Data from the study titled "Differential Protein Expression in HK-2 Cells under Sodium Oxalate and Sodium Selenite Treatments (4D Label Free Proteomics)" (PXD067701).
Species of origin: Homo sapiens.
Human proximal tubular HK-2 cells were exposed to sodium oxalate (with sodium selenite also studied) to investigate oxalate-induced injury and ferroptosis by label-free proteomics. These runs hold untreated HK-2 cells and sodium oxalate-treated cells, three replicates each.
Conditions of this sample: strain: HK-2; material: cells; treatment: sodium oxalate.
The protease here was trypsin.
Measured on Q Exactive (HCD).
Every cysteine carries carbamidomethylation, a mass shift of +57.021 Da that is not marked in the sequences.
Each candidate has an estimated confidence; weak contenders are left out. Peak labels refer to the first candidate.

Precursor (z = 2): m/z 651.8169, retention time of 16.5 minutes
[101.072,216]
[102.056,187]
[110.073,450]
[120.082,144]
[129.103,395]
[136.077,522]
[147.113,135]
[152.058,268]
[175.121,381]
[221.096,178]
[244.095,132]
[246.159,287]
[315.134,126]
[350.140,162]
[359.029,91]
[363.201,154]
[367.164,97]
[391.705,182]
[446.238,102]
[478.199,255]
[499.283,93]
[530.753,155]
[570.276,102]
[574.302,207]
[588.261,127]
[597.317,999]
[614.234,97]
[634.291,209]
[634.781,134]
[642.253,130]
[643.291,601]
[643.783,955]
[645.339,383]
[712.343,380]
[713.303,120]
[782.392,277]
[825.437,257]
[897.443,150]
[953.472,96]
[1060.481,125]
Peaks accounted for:
- 175.12: y1
- 597.32: y5
- 712.34: y6
- 825.44: y7
- 953.47: y8
- 570.28: y10 2+
- 221.10: b2
- 350.14: b3
- 478.20: b4
- 643.29: prec-NH3 2+
- 315.13: int. GEQ
- 101.07: immonium Q
- 102.06: immonium E
- 110.07: immonium H
- 136.08: immonium Y
Leading candidate: YGEQIDPSTHR
Estimated probability: 0.99
Competing matches: none close
Modified residues: none | Molecular formula: C55H83N17O20 | Backbone bonds with an ion: 7 of 10 | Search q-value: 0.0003 | Protein match: Protein canopy homolog 2 (CNPY2, Q9Y2B0) | Location: 92-102 | Measured neutral mass: 1301.619 Da | Specificity: one end was not made by the enzyme